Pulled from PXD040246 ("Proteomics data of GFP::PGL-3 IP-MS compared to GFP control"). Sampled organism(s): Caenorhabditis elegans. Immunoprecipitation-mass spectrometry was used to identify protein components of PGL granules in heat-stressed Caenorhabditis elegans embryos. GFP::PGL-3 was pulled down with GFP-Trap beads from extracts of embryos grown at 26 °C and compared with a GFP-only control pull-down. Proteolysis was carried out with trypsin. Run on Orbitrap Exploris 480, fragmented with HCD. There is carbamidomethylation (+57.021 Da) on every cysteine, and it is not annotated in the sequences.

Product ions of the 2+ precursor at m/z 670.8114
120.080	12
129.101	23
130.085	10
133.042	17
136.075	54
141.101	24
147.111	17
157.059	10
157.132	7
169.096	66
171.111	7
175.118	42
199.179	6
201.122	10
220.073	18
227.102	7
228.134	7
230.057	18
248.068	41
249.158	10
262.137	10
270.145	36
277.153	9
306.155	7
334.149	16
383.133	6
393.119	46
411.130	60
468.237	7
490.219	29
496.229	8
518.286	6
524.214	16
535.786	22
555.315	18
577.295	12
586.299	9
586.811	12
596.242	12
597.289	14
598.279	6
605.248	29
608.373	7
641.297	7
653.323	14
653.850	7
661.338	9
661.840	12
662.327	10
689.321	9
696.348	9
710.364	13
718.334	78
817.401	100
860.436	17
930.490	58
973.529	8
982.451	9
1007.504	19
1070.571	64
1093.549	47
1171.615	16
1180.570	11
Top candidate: CSYLVLDEADR - 0.99
Chemical formula: C56H89N15O21S | Calculated monoisotopic mass: 1339.6078 Da | Mass error: +0.3 ppm | Share of listed intensity explained: 52% | Bond coverage: 8 of 10 | Protein's organism: Caenorhabditis elegans | Residues whose order the peaks leave open: E8-D10
Interpreted peaks: 817.401 is y7, 718.334 is y6, 411.130 is b3, 930.490 is y8, 136.075 is immonium Y, 1093.549 is y9, 393.119 is b3-18, 175.118 is y1, 248.068 is b2, 605.248 is y5, 490.219 is y4, 220.073 is a2, 230.057 is b2-18, 133.042 is a1, 524.214 is b4, 1180.570 is y10, 249.158 is internal YL-28, 277.153 is internal YL, 383.133 is a3